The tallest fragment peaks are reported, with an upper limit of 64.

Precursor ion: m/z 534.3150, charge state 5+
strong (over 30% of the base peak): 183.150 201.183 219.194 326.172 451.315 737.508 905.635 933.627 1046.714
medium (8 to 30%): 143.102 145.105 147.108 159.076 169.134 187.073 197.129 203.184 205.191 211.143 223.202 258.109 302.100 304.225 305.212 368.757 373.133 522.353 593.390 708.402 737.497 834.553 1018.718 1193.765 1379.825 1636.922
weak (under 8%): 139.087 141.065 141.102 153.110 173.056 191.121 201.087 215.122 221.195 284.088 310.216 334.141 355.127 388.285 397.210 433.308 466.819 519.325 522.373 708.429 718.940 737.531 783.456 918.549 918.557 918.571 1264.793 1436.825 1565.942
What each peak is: 169.134 = PV-CO internal | 173.056 = DG internal | 183.150 = LP-CO internal | 197.129 = PV internal | 201.087 = EA internal | 211.143 = LP internal | 258.109 = GEA internal | 305.212 = intact tag | 373.133 = ADGE internal | 433.308 = y_1-H2O | 451.315 = y_1 | 522.353 = y_2 | 593.390 = y_3 | 708.429 = y_4 | 718.940 = b_8 2+ | 737.508 = b_1 | 783.456 = b_9 2+ | 834.553 = b_2 | 905.635 = a_3 | 918.557 = y_6 | 933.627 = b_3 | 1018.718 = a_4 | 1046.714 = b_4 | 1193.765 = b_5 | 1264.793 = b_6 | 1379.825 = b_7 | 1565.942 = b_9 | 1636.922 = b_10
Sequences that fit:
* [iTRAQ8plex]-K[iTRAQ8plex]PVIFADGEALPLDAAK[iTRAQ8plex]: very high
Chemical formula: C102[13C]21H203N28[15N]3O33; Matched intensity: 57%; Cleavages seen: 15 of 16; Neutral mass: 2666.539 Da; Residues the ladder does not order: P12-L13

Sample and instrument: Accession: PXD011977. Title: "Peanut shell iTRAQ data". Species: Arachis hypogaea. The enzyme used for digestion was trypsin. MS/MS acquired on TripleTOF 5600.